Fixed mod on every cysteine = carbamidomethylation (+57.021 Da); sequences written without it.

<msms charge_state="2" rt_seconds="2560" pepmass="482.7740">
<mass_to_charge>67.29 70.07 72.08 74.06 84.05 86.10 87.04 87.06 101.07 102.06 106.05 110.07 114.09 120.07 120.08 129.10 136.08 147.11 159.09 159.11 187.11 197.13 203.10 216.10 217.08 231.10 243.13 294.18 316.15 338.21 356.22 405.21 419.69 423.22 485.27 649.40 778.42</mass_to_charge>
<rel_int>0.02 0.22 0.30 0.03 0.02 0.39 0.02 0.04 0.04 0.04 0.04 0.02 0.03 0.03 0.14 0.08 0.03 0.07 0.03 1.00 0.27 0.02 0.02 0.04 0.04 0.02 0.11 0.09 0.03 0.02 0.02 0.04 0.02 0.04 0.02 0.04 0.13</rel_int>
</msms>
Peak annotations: 147.11 (y1), 294.18 (y2), 423.22 (y3), 649.40 (y5), 187.11 (b2), 316.15 (b3), 129.10 (y1-H2O), 405.21 (y3-H2O), 159.11 (a2), 243.13 (EL internal), 338.21 (ELI-H2O internal), 356.22 (ELI internal), 72.08 (immonium V), 84.05 (immonium E-H2O), 86.10 (immonium L/I), 102.06 (immonium E), 120.08 (immonium F)
Call: SVELIEFK
Match probability: 90%
Elemental formula: C45H73N9O14
Bonds covered: 5 of 7
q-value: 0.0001
Protein's organism: Caulobacter vibrioides
Neutral mass: 963.533 Da
Order not shown by the fragments: S1-V2

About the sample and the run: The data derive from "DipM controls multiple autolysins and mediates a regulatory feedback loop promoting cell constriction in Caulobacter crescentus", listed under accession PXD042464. The material is from Caulobacter vibrioides. Recorded for this sample: strain: NA1000 derivative; material: cells; extract: anti-FLAG co-immunoprecipitation after formaldehyde crosslinking. The protease here was trypsin. Acquisition: HCD on Q Exactive Plus.